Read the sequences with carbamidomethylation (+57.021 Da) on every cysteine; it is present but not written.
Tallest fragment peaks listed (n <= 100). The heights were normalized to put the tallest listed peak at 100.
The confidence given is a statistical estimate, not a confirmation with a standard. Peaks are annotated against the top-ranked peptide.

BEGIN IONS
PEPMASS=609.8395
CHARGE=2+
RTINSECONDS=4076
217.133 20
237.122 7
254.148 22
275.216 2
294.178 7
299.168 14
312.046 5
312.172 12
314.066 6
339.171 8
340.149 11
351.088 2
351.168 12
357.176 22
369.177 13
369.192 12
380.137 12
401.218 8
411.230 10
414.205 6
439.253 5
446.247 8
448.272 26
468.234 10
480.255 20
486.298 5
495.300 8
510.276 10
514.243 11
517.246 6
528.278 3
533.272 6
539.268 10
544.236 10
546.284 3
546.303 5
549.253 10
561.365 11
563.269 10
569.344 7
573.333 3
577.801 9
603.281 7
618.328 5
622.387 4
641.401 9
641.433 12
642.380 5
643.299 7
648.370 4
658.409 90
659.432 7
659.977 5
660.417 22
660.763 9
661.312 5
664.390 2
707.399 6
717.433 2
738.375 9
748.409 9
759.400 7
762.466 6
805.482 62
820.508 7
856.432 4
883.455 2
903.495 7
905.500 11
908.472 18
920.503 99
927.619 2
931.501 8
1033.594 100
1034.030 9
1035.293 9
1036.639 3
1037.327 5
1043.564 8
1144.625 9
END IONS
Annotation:
448.272,y4
561.365,y5
658.409,y6
805.482,y7
920.503,y8
1033.594,y9
299.168,b3
414.205,b4
903.495,y8-NH3
1144.625,y10-NH3
544.236,b5-NH3
357.176,int(QID)
Call: GQIDFPITSIK, 99%
PTMs: none | Molecular formula: C56H91N13O17 | Precursor error: -0.9 ppm | Cleavages seen: 6 of 10 | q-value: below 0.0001 | Taxon: Flavobacterium johnsoniae

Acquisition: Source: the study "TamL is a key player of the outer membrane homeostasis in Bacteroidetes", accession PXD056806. This one is from Flavobacterium johnsoniae. Sample details: medium: CYE medium. Digest: trypsin. Spectrometer: timsTOF Pro.